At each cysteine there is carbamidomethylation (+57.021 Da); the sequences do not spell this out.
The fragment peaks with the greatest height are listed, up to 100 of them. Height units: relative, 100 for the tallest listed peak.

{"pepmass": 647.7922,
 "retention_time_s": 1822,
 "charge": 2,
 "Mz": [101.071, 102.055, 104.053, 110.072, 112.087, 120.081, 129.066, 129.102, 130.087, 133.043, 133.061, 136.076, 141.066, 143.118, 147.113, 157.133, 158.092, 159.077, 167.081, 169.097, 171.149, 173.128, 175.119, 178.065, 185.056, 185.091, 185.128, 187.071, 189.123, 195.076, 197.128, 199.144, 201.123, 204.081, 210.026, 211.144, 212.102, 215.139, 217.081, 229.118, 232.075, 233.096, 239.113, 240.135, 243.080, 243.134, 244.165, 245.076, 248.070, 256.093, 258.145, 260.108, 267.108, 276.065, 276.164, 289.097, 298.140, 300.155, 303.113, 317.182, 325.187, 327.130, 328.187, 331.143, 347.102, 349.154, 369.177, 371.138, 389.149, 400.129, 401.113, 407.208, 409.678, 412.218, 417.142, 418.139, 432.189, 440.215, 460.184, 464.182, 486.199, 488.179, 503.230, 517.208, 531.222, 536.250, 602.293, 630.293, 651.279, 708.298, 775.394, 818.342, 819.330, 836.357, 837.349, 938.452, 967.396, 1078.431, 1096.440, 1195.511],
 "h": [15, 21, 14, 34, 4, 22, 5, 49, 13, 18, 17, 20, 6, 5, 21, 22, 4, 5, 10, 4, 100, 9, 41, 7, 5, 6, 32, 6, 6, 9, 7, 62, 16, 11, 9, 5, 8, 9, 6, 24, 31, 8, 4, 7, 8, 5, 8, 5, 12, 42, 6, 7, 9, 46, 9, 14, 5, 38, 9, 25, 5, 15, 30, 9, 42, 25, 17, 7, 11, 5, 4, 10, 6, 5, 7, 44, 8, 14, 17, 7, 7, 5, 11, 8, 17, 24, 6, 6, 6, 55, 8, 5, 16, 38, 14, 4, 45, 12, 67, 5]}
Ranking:
* VVEMQGDEMTR (confidence 0.99)
PTMs: none; Elemental formula: C51H87N15O20S2; Calculated mass: 1293.5693 Da; Mass error: +0.4 ppm; Share of listed intensity explained: 37%; Bond coverage: 10 of 10; From protein: Isocitrate dehydrogenase [NADP] cytoplasmic (IDH1, O75874); Stretches of unproven order: none
Fragment matches:
101.071	Q immonium
102.055	E immonium
104.053	M immonium
112.087	R-NH3 immonium
158.092	y1-NH3
171.149	a2
175.119	y1
199.144	b2
276.164	y2
328.187	b3
371.138	EMQ-H2O internal
389.149	EMQ internal
407.208	y3
409.678	y7-H2O++
536.250	y4
651.279	y5
708.298	y6
818.342	y7-H2O
819.330	y7-NH3
836.357	y7
967.396	y8
1078.431	y9-H2O
1096.440	y9
1195.511	y10

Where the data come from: The sample was sourced from Homo sapiens. Sample conditions: material: liver tissue; method: LC-MS/MS, Q Exactive HF. Fragmentation was carried out by HCD.